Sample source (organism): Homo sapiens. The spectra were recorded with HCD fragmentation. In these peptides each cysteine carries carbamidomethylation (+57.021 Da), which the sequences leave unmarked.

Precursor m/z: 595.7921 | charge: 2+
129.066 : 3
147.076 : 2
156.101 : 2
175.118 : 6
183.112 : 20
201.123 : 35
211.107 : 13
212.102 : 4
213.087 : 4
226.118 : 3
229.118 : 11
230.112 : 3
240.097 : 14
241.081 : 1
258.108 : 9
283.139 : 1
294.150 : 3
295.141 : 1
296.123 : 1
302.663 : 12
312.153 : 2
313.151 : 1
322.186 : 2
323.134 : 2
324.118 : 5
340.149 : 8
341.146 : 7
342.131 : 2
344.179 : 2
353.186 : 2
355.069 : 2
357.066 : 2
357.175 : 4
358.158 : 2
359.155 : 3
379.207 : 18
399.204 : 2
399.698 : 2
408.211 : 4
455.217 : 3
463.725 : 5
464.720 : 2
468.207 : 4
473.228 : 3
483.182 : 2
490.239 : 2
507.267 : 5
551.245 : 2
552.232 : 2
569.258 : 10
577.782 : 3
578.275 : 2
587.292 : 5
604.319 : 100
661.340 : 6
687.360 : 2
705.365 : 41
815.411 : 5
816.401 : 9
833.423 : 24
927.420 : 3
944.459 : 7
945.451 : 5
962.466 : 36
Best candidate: EVEQTPQGFR (0.99)
Mods: none; Elemental formula: C51H79N15O18; Precursor mass error: -2.6 ppm; Intensity explained: 81%; Backbone bonds with an ion: 8 of 9; Source protein: Activating signal cointegrator 1 complex subunit 1 (ASCC1, Q8N9N2); Location: 51-60; Organism: Homo sapiens; Measured neutral mass: 1189.570 Da
Matched peaks:
175.118  y_1
201.123  a_2
211.107  b_2-H2O
212.102  int(QT-H2O)
226.118  int(PQ)
229.118  b_2
230.112  int(QT)
240.097  int(EQ-H2O)
258.108  int(EQ)
283.139  int(PQG)
294.150  y_5-NH3++
302.663  y_5++
322.186  y_2
340.149  b_3-H2O
341.146  int(EQT-H2O)
344.179  y_6-H2O++
353.186  y_6++
357.175  int(VEQ)
358.158  b_3
359.155  int(EQT)
379.207  y_3
408.211  y_7-H2O++
468.207  b_4-H2O
473.228  y_8-NH3++
490.239  y_4-NH3
507.267  y_4
569.258  b_5-H2O
604.319  y_5
687.360  y_6-H2O
705.365  y_6
815.411  y_7-H2O
816.401  y_7-NH3
833.423  y_7
944.459  y_8-H2O
962.466  y_8